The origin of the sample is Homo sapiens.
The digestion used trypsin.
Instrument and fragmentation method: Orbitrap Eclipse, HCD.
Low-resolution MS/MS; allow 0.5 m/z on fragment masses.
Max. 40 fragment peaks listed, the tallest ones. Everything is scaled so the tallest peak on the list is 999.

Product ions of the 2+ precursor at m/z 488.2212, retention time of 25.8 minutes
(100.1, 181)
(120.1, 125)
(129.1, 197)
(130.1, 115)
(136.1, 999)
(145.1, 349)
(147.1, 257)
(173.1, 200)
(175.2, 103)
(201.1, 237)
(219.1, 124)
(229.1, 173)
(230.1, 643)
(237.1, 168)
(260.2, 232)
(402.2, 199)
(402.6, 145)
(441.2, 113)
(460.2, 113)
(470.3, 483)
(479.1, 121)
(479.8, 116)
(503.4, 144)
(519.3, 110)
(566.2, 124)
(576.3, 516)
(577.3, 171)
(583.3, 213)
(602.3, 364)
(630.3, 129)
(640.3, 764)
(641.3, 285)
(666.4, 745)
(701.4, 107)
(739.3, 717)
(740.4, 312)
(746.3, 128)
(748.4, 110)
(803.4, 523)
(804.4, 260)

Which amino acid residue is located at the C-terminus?
Arginine (R).

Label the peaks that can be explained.
175.2 [y1 +R], 583.3 [y4 +NFM[Oxidation]], 640.3 [y5 +G], 803.4 [y6 +Y], 402.2 [y6++], 173.1 [b2 +AT], 566.2 [y4-NH3], 145.1 [a2], 120.1 [F immonium], 136.1 [Y immonium], 641.3 [y5 M+1], 804.4 [y6 M+1]

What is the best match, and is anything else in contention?
ATYGNFM[Oxidation]R
Confidence in the match: confident
Next best: -

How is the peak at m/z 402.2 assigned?
m/z 402.2, ion y6++, the last 6 residues (YGNFMR), charge 2+.